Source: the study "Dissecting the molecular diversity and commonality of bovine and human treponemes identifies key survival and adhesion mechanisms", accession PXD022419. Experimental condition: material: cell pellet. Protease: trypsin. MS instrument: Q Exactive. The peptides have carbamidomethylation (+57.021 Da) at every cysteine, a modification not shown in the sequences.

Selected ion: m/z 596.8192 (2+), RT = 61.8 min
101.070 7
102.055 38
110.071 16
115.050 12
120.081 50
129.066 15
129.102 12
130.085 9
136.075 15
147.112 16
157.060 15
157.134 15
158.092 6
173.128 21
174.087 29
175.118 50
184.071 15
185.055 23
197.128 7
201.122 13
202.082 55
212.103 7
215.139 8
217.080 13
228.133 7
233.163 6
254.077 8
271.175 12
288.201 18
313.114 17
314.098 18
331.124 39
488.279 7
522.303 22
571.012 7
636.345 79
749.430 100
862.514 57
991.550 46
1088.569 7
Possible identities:
* NSELLNSFLR, probability 0.99
Mods: none | Molecular formula: C52H85N15O17 | Theoretical neutral mass: 1191.6248 Da | Error: -0.8 ppm | Intensity explained: 76% | Bond coverage: 7 of 9 | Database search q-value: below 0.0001 | Protein: DEAD/DEAH box helicase (HMPREF9195_00454, A0AA87TFN6) | Observed mass: 1191.624 Da | Stretches of unproven order: N1-S2, S7-F8
Ion assignments: [(102.06, "immonium E"), (120.08, "immonium F"), (158.09, "y1-NH3"), (174.09, "a2"), (175.12, "y1"), (184.07, "b2-H2O"), (185.06, "b2-NH3"), (202.08, "b2"), (217.08, "SE internal"), (228.13, "LN internal"), (271.18, "y2-NH3"), (288.20, "y2"), (313.11, "b3-H2O"), (314.10, "b3-NH3"), (331.12, "b3"), (522.30, "y4"), (636.35, "y5"), (749.43, "y6"), (862.51, "y7"), (991.55, "y8")]